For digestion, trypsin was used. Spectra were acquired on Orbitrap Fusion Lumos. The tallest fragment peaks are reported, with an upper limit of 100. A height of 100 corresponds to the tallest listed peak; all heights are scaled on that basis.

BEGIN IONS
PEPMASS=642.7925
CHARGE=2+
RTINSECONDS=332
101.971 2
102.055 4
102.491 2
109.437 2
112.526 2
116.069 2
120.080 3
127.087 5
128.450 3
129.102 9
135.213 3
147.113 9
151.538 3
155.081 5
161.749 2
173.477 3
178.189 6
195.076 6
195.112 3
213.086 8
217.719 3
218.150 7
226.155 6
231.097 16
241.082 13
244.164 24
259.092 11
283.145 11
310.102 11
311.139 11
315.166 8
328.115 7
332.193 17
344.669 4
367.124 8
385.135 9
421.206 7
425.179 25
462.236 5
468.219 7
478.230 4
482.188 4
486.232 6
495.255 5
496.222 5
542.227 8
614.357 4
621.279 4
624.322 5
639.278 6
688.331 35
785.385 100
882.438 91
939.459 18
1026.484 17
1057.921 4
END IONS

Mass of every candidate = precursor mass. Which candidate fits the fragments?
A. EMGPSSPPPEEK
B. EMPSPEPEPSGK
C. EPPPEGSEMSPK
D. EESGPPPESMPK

D, peptide EESGPPPESMPK.

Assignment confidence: firm
Marked peaks:
| m/z | ion |
|---|---|
| 102.055 | a1 |
| 127.087 | internal GP-CO |
| 129.102 | y1-H2O |
| 147.113 | y1 |
| 155.081 | internal GP |
| 195.112 | internal PP |
| 226.155 | y2-H2O |
| 231.097 | a2 |
| 241.082 | b2-H2O |
| 244.164 | y2 |
| 259.092 | b2 |
| 328.115 | b3-H2O |
| 344.669 | y6²⁺ |
| 385.135 | b4-H2O |
| 421.206 | internal PPPE |
| 462.236 | y4 |
| 482.188 | b5-H2O |
| 542.227 | internal PPESM |
| 639.278 | internal PPPESM |
| 688.331 | y6 |
| 785.385 | y7 |
| 882.438 | y8 |
| 939.459 | y9 |
| 1026.484 | y10 |